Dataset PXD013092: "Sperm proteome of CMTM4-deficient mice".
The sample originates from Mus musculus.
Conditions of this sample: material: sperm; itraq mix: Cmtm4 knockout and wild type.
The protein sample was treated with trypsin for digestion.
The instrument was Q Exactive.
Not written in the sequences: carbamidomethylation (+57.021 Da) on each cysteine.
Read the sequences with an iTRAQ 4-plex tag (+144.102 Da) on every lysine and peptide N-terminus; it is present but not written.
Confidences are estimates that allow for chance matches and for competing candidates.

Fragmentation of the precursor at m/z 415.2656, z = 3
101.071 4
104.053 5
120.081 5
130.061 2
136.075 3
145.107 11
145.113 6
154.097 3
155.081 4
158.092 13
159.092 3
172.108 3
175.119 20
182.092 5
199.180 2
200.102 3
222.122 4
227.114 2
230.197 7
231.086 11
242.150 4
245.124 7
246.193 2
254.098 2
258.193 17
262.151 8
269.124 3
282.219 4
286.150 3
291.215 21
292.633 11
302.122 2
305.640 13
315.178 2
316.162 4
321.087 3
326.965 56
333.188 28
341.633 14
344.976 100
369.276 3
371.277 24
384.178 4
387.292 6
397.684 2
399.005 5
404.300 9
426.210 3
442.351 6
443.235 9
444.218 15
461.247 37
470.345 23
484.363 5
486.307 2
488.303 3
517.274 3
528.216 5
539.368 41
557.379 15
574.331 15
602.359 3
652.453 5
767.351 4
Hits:
1. ILVSLLQASR - 0.99
Mods: only the fixed ones
Mass error: -2.6 ppm
Bond coverage: 9 of 9
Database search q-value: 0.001
Organism: Mus musculus
What each peak is: 101.071 is Imm-Q | 158.092 is y1-NH3 | 172.108 is int(QA-CO) | 175.119 is y1 | 200.102 is int(QA) | 222.122 is y4-H2O^2 | 230.197 is a1 | 242.150 is int(LQ) | 245.124 is y2-NH3 | 258.193 is b1 | 262.151 is y2 | 315.178 is y3-H2O | 316.162 is y3-NH3 | 333.188 is y3 | 371.277 is b2 | 442.351 is a3 | 443.235 is y4-H2O | 444.218 is y4-NH3 | 461.247 is y4 | 470.345 is b3 | 539.368 is b4-H2O | 557.379 is b4 | 574.331 is y5 | 652.453 is b5-H2O